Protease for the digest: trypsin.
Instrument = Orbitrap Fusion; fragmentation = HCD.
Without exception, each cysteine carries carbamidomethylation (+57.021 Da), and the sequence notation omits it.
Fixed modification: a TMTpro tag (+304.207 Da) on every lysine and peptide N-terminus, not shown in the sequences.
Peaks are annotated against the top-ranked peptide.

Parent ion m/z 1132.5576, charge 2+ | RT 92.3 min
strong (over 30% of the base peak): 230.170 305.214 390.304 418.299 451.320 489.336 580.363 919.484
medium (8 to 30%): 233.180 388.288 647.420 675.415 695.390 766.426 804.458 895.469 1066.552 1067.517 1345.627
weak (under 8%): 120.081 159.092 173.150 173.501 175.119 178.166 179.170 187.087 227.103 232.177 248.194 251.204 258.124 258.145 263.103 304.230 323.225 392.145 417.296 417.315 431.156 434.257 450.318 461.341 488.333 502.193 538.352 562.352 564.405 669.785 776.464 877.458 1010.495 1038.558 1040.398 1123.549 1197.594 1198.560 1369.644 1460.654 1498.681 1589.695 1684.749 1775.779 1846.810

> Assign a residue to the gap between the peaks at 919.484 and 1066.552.
It works out to 147.068, which fits phenylalanine (F) (residue mass 147.068).

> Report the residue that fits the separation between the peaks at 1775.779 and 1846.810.
The observed gap, 71.031, agrees with the residue mass of alanine (A), 71.037.

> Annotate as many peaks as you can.
451.320	y1 +K
580.363	y2 +E
695.390	y3 +D
766.426	y4 +A
895.469	y5 +E
1010.495	y6 +D
1067.517	y7 +G
1198.560	y8 +M
1345.627	y9 +F
1460.654	y10 +D
1589.695	y11 +E
1775.779	y12 +W
1846.810	y13 +A
418.299	b1 +I
489.336	b2 +A
675.415	b3 +W
804.458	b4 +E
919.484	b5 +D
1066.552	b6 +F
1197.594	b7 +M
1369.644	b9 +GD
1498.681	b10 +E
1684.749	b12 +AD
562.352	y2-H2O
877.458	y5-H2O
390.304	a1
461.341	a2
647.420	a3
776.464	a4
1038.558	a6
1123.549	precursor-H2O++
258.124	internal AW
263.103	internal DF
392.145	internal EDF
431.156	internal WED
502.193	internal AWED
120.081	imm. F
159.092	imm. W
305.214	intact tag

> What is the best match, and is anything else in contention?
* IAWEDFMGDEADEK	0.99

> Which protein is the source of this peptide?
Claudin domain containing 1 (Cldnd1, G3V674), residues 148 to 161.

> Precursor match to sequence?
Referenced to the computed m/z of 1132.5555, the error is +1.9 ppm.

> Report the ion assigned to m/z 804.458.
The peak at m/z 804.458 is b4: the first 4 residues (IAWE), charge 1+.

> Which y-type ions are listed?
y1, y2, y3, y4, y5, y6, y7, y8, y9, y10, y11, y12 and y13.